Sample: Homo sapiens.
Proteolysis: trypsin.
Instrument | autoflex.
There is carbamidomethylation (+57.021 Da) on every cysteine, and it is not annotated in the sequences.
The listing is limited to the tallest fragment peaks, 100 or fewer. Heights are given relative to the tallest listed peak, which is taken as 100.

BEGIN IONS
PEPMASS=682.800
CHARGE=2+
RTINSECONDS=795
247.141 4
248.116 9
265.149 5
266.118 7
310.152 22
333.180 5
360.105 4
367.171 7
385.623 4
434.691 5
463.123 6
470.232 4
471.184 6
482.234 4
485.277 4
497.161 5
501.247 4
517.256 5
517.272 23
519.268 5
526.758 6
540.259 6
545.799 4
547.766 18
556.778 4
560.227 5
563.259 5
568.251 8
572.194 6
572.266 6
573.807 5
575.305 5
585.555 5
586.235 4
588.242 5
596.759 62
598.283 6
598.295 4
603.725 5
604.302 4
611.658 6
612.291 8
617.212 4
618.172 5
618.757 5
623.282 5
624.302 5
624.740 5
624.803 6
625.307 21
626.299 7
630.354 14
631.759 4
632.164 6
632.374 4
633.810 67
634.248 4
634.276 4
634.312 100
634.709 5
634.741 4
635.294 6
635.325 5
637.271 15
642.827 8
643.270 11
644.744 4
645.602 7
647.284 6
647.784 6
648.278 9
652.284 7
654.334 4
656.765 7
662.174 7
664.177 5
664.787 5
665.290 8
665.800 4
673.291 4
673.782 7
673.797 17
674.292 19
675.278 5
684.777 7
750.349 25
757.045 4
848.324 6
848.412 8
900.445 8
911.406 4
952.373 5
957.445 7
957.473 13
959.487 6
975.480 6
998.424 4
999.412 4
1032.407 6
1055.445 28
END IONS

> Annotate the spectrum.
  310.152 b3
  367.171 b4
  517.272 y5
  547.766 y11-H3PO4++
  560.227 b11++
  568.251 b6
  588.242 y11-NH3++
  596.759 y11++
  598.295 y12-H3PO4++
  630.354 y6
  633.810 p-H3PO4++
  634.312 p-H3PO4++ isotope
  637.271 b7-H3PO4
  647.284 y12++
  647.784 y12++ isotope
  673.797 p-H2O++
  674.292 p-NH3++
  750.349 b8-H3PO4
  848.324 b8
  900.445 y9-H3PO4
  911.406 y8
  957.473 y10-H3PO4
  998.424 y9
  1032.407 b10
  1055.445 y10

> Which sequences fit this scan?
- ATHGSNS(ph)LPSSAR [0.95]

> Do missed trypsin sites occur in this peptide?
No, none.

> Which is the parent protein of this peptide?
Disks large homolog 5 (DLG5, Q8TDM6), residues 1248 to 1260.